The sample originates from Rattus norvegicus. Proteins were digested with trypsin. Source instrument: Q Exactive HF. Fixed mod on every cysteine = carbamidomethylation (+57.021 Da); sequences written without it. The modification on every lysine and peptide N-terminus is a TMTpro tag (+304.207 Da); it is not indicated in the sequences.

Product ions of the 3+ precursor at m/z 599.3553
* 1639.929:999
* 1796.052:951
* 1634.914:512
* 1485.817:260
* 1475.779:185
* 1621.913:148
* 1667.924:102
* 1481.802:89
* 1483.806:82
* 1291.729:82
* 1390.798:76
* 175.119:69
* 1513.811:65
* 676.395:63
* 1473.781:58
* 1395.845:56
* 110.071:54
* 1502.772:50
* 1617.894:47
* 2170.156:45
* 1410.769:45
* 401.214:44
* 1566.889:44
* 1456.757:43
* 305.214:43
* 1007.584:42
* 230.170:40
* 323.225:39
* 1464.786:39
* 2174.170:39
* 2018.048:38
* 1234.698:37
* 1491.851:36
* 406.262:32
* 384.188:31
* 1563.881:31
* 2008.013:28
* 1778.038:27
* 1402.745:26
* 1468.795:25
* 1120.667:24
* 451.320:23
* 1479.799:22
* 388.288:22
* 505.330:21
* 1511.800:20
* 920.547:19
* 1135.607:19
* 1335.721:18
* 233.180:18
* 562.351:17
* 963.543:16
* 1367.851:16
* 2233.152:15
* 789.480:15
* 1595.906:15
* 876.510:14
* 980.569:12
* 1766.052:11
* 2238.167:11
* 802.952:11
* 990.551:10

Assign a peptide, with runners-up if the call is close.
TVGNLSSKPER
Match probability: 99%
Also possible: none in contention

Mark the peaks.
175.119 y1 | 401.214 y3 | 920.547 y5 | 1007.584 y6 | 1120.667 y7 | 1234.698 y8 | 1291.729 y9 | 1390.798 y10 | 406.262 b1 | 505.330 b2 | 562.351 b3 | 676.395 b4 | 789.480 b5 | 876.510 b6 | 963.543 b7 | 1395.845 b8 | 384.188 y3-NH3 | 990.551 y6-NH3 | 1367.851 a8 | 1796.052 prec | 305.214 whole tag